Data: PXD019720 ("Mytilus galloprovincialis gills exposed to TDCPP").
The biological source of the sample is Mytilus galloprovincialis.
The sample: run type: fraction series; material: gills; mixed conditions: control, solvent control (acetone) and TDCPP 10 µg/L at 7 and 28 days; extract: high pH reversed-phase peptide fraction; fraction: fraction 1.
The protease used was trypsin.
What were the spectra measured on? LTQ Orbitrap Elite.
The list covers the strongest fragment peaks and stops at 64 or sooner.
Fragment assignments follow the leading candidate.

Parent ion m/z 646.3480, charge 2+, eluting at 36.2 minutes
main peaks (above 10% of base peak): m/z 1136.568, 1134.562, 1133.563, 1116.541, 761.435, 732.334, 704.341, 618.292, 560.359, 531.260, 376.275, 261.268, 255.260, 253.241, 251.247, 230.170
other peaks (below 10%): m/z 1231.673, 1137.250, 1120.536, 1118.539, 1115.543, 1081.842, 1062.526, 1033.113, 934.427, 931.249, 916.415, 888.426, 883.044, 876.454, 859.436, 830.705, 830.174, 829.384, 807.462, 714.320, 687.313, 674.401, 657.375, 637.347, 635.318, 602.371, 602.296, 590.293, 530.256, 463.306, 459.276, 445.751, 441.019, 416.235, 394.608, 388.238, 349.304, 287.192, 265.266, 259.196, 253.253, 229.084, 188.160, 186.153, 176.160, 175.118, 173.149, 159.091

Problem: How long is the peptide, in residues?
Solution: Peptide length = 8 residues.

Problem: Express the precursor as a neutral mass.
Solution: 1290.681 Da, which is the difference m/z − 1.00728 multiplied by 2.

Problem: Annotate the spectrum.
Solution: 376.275 -> y1 +K(tmt), 463.306 -> y2 +S, 560.359 -> y3 +P, 674.401 -> y4 +N, 761.435 -> y5 +S, 876.454 -> y6 +D, 287.192 -> b1 +(tmt)-G, 416.235 -> b2 +E, 531.260 -> b3 +D, 618.292 -> b4 +S, 732.334 -> b5 +N, 829.384 -> b6 +P, 916.415 -> b7 +S, 657.375 -> y4-NH3, 859.436 -> y6-NH3, 714.320 -> b5-H2O, 259.196 -> a1, 388.238 -> a2, 590.293 -> a4, 704.341 -> a5, 888.426 -> a7, 637.347 -> precursor-H2O²⁺, 230.170 -> whole tag

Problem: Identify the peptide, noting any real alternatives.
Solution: (tmt)-GEDSNPSK(tmt)
Assignment confidence: very high, 99%

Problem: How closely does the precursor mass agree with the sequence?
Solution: Error -0.5 ppm vs. calculated m/z 646.3483.

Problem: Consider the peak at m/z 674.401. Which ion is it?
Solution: m/z 674.401 is y4: the last 4 residues (NPSK), charge 1+.